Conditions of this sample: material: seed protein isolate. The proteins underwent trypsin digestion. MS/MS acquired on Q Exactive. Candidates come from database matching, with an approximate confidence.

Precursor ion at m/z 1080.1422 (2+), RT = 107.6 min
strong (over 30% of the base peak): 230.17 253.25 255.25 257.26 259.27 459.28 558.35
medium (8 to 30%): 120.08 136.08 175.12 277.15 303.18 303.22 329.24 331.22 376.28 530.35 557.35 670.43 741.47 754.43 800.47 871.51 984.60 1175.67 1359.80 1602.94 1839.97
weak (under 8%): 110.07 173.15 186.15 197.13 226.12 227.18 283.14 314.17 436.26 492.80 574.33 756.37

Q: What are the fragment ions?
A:
mz,ion
230.17,tag ion
459.28,b2
558.35,b3
871.51,b6
530.35,a3
984.60,b7
303.18,y3
136.08,immonium Y
331.22,b1
303.22,a1
800.47,b5
1175.67,y10
1359.80,y12
175.12,y1
314.17,int(LEA)

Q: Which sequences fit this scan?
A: [TMT6plex]-TQVLEAIYLILLQEAGR (very high)

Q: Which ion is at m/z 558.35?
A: The peak at m/z 558.35 belongs to b3, i.e. the first 3 residues (TQV), charge 1+.

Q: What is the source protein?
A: Protein HGH1 homolog (KIW84_043964, A0A9D5APS1, Pisum sativum), residues 270 to 286.

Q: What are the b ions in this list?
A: b1, b2, b3, b5, b6 and b7.

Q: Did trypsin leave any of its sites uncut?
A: Zero.